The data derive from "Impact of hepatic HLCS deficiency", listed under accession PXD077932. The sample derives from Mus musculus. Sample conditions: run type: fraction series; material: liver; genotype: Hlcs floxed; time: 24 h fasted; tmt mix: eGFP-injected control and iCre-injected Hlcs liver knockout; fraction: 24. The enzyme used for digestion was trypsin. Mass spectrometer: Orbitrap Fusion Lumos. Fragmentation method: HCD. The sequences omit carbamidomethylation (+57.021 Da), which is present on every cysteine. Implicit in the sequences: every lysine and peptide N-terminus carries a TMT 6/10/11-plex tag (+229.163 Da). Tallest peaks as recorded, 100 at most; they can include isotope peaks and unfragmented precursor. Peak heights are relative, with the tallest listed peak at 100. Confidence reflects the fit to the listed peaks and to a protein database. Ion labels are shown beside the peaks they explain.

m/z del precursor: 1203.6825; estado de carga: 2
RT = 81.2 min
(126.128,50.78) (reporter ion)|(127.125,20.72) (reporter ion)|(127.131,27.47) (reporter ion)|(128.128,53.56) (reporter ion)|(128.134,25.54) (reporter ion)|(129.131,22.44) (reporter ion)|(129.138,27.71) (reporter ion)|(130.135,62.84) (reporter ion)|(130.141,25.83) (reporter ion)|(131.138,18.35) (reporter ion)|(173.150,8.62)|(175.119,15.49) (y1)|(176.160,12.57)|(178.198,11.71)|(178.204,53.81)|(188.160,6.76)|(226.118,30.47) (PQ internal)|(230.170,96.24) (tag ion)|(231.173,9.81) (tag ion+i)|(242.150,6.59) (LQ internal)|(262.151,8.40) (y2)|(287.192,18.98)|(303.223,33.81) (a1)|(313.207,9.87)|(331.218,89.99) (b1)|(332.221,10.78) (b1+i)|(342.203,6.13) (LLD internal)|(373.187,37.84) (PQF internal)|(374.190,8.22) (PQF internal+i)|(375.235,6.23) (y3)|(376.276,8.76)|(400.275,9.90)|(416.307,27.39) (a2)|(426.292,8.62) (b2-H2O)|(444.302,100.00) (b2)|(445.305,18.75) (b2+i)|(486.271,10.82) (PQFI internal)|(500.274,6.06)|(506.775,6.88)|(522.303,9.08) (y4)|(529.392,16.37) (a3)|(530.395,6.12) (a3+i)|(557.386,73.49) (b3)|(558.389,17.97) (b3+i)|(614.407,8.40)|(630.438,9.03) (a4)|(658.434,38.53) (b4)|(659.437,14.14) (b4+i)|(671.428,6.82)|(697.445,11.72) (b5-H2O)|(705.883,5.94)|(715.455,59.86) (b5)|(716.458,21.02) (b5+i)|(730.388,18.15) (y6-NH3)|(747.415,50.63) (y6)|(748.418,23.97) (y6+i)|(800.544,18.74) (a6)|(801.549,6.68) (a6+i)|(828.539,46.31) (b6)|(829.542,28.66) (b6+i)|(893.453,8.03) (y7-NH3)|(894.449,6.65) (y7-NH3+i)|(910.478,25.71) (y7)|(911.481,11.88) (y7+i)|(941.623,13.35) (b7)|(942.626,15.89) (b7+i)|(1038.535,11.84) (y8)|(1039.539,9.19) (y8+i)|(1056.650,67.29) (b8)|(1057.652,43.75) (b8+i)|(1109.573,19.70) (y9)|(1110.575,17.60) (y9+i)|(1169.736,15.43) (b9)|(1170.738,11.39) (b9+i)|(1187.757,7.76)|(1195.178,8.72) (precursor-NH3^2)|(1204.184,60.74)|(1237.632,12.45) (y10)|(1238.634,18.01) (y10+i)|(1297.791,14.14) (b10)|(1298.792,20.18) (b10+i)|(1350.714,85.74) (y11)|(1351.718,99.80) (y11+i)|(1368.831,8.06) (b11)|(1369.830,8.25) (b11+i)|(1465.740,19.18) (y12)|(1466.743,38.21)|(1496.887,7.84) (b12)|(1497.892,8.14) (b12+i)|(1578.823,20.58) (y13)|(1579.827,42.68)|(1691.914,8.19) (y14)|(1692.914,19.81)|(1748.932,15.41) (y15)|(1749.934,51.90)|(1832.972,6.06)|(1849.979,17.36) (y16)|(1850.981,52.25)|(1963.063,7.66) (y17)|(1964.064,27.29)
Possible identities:
  TLLTGLLDLQAQYPQFISR (0.99)
PTMs: only the fixed ones; Formula: C108[13C]4H181N26[15N]O31; Calculated mass: 2405.3521 Da; Matched intensity: 80%; Bonds covered: 17 of 18; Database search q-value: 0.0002; Organism: Mus musculus; Precursor neutral mass: 2405.350 Da; Order not fixed by the main ion series: P14-Q15